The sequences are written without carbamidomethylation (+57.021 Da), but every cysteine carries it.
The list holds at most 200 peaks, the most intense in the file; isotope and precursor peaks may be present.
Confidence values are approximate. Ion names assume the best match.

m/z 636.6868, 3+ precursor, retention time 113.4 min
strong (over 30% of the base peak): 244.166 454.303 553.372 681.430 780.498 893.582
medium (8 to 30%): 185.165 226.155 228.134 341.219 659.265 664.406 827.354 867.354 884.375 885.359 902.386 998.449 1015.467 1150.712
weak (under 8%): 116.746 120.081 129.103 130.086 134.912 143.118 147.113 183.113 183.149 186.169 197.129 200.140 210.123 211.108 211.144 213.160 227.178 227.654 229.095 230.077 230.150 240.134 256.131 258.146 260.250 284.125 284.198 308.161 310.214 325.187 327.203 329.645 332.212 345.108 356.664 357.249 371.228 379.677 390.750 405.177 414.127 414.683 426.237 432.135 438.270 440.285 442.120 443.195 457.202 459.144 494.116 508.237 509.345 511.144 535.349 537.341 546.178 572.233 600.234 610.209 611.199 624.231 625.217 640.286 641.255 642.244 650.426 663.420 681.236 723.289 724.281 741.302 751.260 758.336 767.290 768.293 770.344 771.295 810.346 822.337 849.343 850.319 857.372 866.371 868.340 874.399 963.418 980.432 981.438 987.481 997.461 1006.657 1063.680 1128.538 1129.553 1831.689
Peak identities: y1 at 147.113, y2 at 244.166, y3 at 357.249, y4 at 454.303, y4++ at 227.654, y5 at 553.372, y6 at 681.430, y6++ at 341.219, y7 at 780.498, y7++ at 390.750, y8 at 893.582, y9 at 1006.657, y10 at 1063.680, y11 at 1150.712, b2 at 228.134, b4 at 457.202, b5 at 572.233, b6 at 659.265, b7 at 758.336, b9 at 902.386, b10 at 1015.467, b11 at 1128.538, y1-H2O at 129.103, y1-NH3 at 130.086, y2-H2O at 226.155, y6-NH3 at 664.406, b2-H2O at 210.123, b2-NH3 at 211.108, b6-H2O at 641.255, b6-NH3 at 642.244, b7-NH3 at 741.302, b8-H2O at 827.354, b9-H2O at 884.375, b9-NH3 at 885.359, b10-H2O at 997.461, b10-NH3 at 998.449, a2 at 200.140, a10 at 987.481, int PL-CO at 183.149, int LV-CO at 185.165, int VP at 197.129, int PL at 211.144, int LV at 213.160, int NN at 229.095, int ND at 230.077, int SGI-H2O at 240.134, int SGI at 258.146, int GIL at 284.198, int VPL at 310.214, int QVP at 325.187, int VQV at 327.203, int SGIL at 371.228, int NDDS at 432.135, int QVPL at 438.270, int LVQV at 440.285, int NNDD at 459.144, int LV-CO isotope at 186.169
Putative IDs:
- LNNDDSVSGILVQVPLPK | 0.99
PTMs: none | Theoretical neutral mass: 1907.0364 Da | Error: +1.1 ppm | Intensity explained: 82% | Bonds covered: 15 of 17 | Protein match: Bifunctional protein FolD (folD, Q99V34) | Species: Staphylococcus aureus

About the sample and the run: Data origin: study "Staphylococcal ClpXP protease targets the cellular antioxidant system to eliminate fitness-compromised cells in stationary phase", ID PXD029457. Sampled organism(s): Staphylococcus aureus. The enzyme used for digestion was trypsin. Acquisition instrument: Orbitrap Fusion Lumos.